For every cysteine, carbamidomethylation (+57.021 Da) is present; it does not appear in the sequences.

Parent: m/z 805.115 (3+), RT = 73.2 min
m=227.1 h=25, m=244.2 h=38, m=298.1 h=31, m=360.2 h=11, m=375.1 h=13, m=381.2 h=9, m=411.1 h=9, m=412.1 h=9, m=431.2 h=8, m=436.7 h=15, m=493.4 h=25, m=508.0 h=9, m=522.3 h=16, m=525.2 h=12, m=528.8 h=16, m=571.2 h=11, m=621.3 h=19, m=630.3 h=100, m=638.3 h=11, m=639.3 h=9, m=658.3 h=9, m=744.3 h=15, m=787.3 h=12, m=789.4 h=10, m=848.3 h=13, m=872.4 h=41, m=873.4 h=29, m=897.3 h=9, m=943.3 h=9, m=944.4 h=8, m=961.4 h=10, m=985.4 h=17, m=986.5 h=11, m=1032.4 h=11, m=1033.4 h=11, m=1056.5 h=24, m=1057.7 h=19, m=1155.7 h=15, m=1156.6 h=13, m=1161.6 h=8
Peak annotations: y2 +PK at 244.2; y3 +M at 375.1; y4 +F at 522.3; y5 +V at 621.3; y7 +NI at 848.3; y8 +L at 961.4; y9 +A at 1032.4; y10 +E at 1161.6; y11^2+ +P at 630.3; b4 at 381.2; b7 +SFE at 744.3; b8 +Q at 872.4; b9 +L at 985.4; b10 +A at 1056.5; b11 +V at 1155.7; b17^2+ at 897.3; y2-NH3 at 227.1; b8 isotope at 873.4; b9 isotope at 986.5; b10 isotope at 1057.7; b11 isotope at 1156.6
Potential peptides:
- LPAVSFEQLAVPEALNIVFMPK (almost certain)
PTMs: none
Molecular formula: C114H181N25O30S
Theoretical neutral mass: 2412.3127 Da
Bonds covered: 14 of 21
Species: Bacillus subtilis
Observed mass: 2412.323 Da

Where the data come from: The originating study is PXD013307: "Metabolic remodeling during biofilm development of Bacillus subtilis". The sample comes from Bacillus subtilis subsp. subtilis NCIB 3610 = ATCC 6051 = DSM 10. Sample conditions: strain: NCIB 3610; material: pellicle biofilm cells; time: 32 h. Digestion was done with trypsin. Fragmentation | HCD. Fragment tolerance: 0.5 m/z.